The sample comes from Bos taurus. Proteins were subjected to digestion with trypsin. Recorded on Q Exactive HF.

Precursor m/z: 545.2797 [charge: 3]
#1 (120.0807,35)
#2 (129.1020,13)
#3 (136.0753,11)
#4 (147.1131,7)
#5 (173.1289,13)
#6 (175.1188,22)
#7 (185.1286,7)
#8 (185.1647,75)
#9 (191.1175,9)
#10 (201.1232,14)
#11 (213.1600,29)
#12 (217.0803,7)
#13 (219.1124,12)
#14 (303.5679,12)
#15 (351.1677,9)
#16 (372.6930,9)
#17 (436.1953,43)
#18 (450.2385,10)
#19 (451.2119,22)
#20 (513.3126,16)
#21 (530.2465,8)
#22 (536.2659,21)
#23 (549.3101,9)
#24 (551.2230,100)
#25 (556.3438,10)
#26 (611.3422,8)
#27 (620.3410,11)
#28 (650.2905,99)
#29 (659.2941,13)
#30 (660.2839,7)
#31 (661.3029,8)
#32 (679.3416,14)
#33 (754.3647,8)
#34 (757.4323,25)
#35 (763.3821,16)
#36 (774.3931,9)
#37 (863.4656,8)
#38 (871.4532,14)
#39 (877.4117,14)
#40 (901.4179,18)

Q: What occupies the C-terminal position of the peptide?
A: Arginine [R].

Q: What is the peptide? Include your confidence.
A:
#1 LVSLSEQNLVDC[+71.0371]SR (99%)

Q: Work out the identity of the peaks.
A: 175.1188 y1 | 436.1953 y3 | 551.2230 y4 | 650.2905 y5 | 763.3821 y6 | 877.4117 y7 | 213.1600 b2 | 871.4532 b8 | 611.3422 b6-H2O | 185.1647 a2 | 173.1289 internal SL-CO | 201.1232 internal SL | 217.0803 internal SE

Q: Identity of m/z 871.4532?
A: mz=871.4532; ion=b8; description=the first 8 residues (LVSLSEQN), charge 1+

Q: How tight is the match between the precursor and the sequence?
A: Theoretical m/z 545.2786; mass error +1.9 ppm.